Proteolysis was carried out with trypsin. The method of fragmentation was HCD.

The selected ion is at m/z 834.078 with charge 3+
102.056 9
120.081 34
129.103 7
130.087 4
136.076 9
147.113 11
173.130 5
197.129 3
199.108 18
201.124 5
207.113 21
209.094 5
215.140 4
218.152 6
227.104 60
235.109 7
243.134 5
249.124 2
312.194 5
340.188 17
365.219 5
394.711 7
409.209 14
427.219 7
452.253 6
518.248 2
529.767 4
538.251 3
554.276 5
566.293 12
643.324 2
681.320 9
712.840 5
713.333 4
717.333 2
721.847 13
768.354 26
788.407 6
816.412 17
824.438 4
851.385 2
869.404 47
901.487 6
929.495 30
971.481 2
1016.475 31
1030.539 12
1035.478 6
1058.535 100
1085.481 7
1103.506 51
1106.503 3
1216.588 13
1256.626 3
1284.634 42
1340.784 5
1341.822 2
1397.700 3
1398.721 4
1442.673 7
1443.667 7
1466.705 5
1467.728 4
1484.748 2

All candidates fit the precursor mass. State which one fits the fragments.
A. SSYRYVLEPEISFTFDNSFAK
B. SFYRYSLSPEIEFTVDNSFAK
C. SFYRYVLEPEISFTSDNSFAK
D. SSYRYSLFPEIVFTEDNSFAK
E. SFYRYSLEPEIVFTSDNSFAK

C, that is, SFYRYVLEPEISFTSDNSFAK.

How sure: 99%
Assignments: 102.056 = immonium E | 120.081 = immonium F | 129.103 = y1-18 | 130.087 = y1-17 | 136.076 = immonium Y | 147.113 = y1 | 199.108 = internal EP-28 | 201.124 = y2-17 | 207.113 = a2 | 209.094 = internal EP-18 | 215.140 = internal LE-28 | 218.152 = y2 | 227.104 = internal EP | 235.109 = b2 | 243.134 = internal LE | 249.124 = internal FT | 340.188 = internal LEP | 365.219 = y3 | 427.219 = internal PEIS | 452.253 = y4 | 529.767 = b8(2+) | 554.276 = b4 | 566.293 = y5 | 681.320 = y6 | 712.840 = y13-18(2+) | 713.333 = y13-17(2+) | 717.333 = b5 | 721.847 = y13(2+) | 768.354 = y7 | 816.412 = b6 | 851.385 = y8-18 | 869.404 = y8 | 929.495 = b7 | 1016.475 = y9 | 1030.539 = a8 | 1058.535 = b8 | 1085.481 = y10-18 | 1103.506 = y10 | 1216.588 = y11 | 1284.634 = b10 | 1397.700 = b11 | 1442.673 = y13 | 1443.667 = y13 iso1 | 1467.728 = b12-17 | 1484.748 = b12